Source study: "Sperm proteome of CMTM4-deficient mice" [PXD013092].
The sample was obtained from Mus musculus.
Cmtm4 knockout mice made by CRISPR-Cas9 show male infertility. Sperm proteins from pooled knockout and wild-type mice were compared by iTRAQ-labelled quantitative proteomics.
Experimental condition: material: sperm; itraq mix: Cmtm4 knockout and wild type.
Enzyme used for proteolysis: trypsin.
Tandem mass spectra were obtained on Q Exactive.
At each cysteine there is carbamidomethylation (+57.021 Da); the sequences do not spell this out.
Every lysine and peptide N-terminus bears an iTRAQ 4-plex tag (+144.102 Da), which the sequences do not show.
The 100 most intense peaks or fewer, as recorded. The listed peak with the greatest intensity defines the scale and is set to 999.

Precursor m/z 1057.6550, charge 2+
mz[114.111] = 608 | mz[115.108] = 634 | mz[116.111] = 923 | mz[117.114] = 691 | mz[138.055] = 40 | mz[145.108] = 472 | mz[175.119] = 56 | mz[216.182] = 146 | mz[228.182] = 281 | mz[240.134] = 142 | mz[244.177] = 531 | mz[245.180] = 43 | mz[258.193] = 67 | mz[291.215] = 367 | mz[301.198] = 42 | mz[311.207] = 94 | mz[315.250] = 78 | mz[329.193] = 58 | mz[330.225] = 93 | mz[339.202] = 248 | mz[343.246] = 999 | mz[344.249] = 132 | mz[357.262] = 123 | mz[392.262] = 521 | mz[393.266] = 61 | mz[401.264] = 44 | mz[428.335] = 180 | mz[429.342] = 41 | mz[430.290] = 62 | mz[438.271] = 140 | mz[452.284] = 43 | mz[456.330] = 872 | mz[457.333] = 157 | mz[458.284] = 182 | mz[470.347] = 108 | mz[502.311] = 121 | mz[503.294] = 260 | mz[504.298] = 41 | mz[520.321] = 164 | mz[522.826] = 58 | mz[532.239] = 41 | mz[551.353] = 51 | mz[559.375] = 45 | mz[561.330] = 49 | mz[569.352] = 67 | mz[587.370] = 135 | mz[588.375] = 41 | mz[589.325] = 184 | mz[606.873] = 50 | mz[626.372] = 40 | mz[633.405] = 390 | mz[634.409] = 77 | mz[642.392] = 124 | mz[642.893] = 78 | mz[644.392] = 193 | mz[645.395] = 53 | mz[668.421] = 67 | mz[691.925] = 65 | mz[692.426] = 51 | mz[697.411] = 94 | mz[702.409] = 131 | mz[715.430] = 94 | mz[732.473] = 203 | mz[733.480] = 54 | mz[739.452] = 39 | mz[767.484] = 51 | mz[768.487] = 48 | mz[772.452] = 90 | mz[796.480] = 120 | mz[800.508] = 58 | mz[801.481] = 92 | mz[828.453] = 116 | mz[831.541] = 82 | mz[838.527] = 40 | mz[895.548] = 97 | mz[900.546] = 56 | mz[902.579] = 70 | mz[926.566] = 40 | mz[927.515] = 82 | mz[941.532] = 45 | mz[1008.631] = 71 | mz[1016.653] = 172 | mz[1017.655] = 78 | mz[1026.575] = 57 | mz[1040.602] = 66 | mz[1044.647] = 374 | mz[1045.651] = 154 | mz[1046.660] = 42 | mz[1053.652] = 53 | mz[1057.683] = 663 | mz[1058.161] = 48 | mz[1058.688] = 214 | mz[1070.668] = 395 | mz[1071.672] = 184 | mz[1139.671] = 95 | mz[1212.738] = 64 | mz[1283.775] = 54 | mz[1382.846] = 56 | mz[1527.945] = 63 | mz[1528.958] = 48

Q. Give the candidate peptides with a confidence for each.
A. VVIMGAGKPAAVVLQTK, probability 99%

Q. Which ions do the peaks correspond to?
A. 114.111: tag reporter, 115.108: tag reporter, 116.111: tag reporter, 117.114: tag reporter, 145.108: tag ion, 216.182: a(1), 240.134: internal PAA, 244.177: b(1), 245.180: b(1) 13C, 291.215: y(1), 315.250: a(2), 330.225: internal GK, 339.202: internal PAAV, 343.246: b(2), 344.249: b(2) 13C, 392.262: y(2), 393.266: y(2) 13C, 401.264: internal AGK, 428.335: a(3), 429.342: a(3) 13C, 438.271: internal PAAVV, 456.330: b(3), 457.333: b(3) 13C, 458.284: internal GAGK, 502.311: y(3)-H2O, 503.294: y(3)-NH3, 504.298: y(3)-NH3 13C, 520.321: y(3), 522.826: b(8)^2+, 551.353: internal PAAVVL, 559.375: a(4), 587.370: b(4), 588.375: b(4) 13C, 606.873: b(10)^2+, 633.405: y(4), 634.409: y(4) 13C, 642.392: b(11)^2+, 642.893: b(11)^2+ 13C, 644.392: b(5), 645.395: b(5) 13C, 691.925: b(12)^2+, 692.426: b(12)^2+ 13C, 715.430: b(6), 732.473: y(5), 733.480: y(5) 13C, 772.452: b(7), 831.541: y(6), 902.579: y(7), 1016.653: a(8), 1017.655: a(8) 13C, 1044.647: b(8), 1045.651: b(8) 13C, 1046.660: b(8) 13C2, 1053.652: y(9)-NH3, 1070.668: y(9), 1071.672: y(9) 13C, 1212.738: b(10), 1283.775: b(11), 1382.846: b(12), 1527.945: y(13), 1528.958: y(13) 13C

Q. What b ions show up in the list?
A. b1, b2, b3, b4, b5, b6, b7, b8, b10, b11 and b12.

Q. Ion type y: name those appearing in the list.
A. y1, y2, y3, y4, y5, y6, y7, y9 and y13.

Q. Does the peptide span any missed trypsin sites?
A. Zero missed sites.

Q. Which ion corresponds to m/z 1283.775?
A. The peak at m/z 1283.775 belongs to b(11), i.e. the first 11 residues (VVIMGAGKPAA), charge 1+.